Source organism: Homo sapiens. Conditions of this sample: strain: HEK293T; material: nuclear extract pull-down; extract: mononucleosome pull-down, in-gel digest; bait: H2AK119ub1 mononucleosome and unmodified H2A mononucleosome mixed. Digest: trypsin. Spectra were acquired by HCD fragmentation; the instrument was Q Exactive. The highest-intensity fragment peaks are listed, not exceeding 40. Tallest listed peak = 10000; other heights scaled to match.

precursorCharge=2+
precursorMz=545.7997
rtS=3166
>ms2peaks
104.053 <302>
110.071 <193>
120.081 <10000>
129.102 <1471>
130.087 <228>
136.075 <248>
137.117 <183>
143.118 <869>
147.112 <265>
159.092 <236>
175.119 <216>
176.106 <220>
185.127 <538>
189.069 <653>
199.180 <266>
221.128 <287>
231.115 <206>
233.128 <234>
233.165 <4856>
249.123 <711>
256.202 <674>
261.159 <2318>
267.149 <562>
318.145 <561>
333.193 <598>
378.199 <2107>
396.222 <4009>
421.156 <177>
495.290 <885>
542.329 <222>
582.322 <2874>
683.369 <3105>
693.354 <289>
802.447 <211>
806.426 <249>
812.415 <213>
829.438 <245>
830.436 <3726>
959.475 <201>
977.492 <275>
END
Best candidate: LFFTSVPGGR(+10.01)
Confidence: almost certain
Modified residues: a heavy SILAC label on R10; Precursor error: +0.2 ppm; Share of listed intensity explained: 73%; Cleavages seen: 6 of 9; Measured neutral mass: 1089.585 Da; Residues whose order the peaks leave open: L1-F2, P7-G9
What each peak is: 185.127 is y1; 396.222 is y4; 495.290 is y5; 582.322 is y6; 683.369 is y7; 830.436 is y8; 261.159 is b2; 233.165 is a2; 221.128 is internal FT-CO; 249.123 is internal FT; 120.081 is immonium F